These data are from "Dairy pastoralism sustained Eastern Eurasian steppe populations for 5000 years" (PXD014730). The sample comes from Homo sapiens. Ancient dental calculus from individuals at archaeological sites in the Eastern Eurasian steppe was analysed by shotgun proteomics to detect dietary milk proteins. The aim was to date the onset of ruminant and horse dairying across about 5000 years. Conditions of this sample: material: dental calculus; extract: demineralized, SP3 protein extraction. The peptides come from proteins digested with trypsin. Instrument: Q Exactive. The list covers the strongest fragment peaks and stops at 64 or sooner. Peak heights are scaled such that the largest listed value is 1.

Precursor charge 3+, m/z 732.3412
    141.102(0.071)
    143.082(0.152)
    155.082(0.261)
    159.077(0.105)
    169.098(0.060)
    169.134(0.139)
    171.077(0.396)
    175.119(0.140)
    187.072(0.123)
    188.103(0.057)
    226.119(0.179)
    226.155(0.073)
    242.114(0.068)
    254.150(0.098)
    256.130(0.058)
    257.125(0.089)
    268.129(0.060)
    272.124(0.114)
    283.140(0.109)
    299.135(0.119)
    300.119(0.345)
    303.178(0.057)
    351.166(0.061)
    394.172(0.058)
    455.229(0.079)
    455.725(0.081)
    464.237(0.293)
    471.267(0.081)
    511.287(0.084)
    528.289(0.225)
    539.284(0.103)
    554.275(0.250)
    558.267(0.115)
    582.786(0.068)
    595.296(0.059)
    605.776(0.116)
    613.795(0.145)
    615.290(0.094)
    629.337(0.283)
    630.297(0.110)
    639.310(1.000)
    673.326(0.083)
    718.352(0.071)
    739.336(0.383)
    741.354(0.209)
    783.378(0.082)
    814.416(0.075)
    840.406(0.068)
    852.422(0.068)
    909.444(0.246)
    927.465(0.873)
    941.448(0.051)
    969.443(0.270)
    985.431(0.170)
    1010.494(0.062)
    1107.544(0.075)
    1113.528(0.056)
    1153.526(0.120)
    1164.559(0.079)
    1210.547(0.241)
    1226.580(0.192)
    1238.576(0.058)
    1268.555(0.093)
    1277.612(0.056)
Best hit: GAPGVKGESGSP(+15.99)GENGSPGPMGPR
Certainty: outside chance
Ions assigned:
    141.102(0.071) [?]
    143.082(0.152) [?]
    155.082(0.261) [?]
    159.077(0.105) [?]
    169.098(0.060) [?]
    169.134(0.139) [?]
    171.077(0.396) [?]
    175.119(0.140) [y1]
    187.072(0.123) [?]
    188.103(0.057) [?]
    226.119(0.179) [b3]
    226.155(0.073) [?]
    242.114(0.068) [internal-GSP]
    254.150(0.098) [internal-PGV]
    256.130(0.058) [?]
    257.125(0.089) [?]
    268.129(0.060) [?]
    272.124(0.114) [?]
    283.140(0.109) [b4]
    299.135(0.119) [internal-GSPG]
    300.119(0.345) [internal-P(+15.99)GE]
    303.178(0.057) [?]
    351.166(0.061) [?]
    394.172(0.058) [?]
    455.229(0.079) [b11-H2O++]
    455.725(0.081) [b11-NH3++]
    464.237(0.293) [b11++]
    471.267(0.081) [?]
    511.287(0.084) [?]
    528.289(0.225) [?]
    539.284(0.103) [?]
    554.275(0.250) [?]
    558.267(0.115) [?]
    582.786(0.068) [?]
    595.296(0.059) [?]
    605.776(0.116) [?]
    613.795(0.145) [b14++]
    615.290(0.094) [?]
    629.337(0.283) [?]
    630.297(0.110) [?]
    639.310(1.000) [?]
    673.326(0.083) [?]
    718.352(0.071) [?]
    739.336(0.383) [?]
    741.354(0.209) [?]
    783.378(0.082) [?]
    814.416(0.075) [?]
    840.406(0.068) [b10]
    852.422(0.068) [?]
    909.444(0.246) [b11-H2O]
    927.465(0.873) [b11]
    941.448(0.051) [?]
    969.443(0.270) [y10]
    985.431(0.170) [?]
    1010.494(0.062) [?]
    1107.544(0.075) [?]
    1113.528(0.056) [?]
    1153.526(0.120) [?]
    1164.559(0.079) [?]
    1210.547(0.241) [?]
    1226.580(0.192) [b14]
    1238.576(0.058) [?]
    1268.555(0.093) [y13]
    1277.612(0.056) [?]